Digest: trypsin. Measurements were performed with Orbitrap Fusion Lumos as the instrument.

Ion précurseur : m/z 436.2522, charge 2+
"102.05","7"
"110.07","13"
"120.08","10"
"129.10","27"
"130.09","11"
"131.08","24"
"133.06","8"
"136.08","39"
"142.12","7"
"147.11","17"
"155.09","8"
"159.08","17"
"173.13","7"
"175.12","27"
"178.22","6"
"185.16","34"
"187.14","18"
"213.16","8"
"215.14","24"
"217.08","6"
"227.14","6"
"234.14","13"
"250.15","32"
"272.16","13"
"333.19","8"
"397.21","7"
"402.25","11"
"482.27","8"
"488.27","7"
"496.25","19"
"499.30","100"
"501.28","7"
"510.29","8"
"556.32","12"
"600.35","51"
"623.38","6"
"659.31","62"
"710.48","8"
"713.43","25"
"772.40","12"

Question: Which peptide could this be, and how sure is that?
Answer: SAITPGGLR
Match probability: 99%

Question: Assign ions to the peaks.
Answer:
  499.30 y5
  600.35 y6
  250.15 y5^2
  175.12 y1
  713.43 y7
  215.14 int IT
  131.08 a2
  187.14 int IT-CO
  159.08 b2
  272.16 b3
  402.25 y4
  482.27 y5-NH3

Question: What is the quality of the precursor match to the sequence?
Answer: Using the theoretical m/z of 436.2534, one obtains an error of -2.8 ppm.

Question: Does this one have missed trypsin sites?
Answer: Zero missed sites.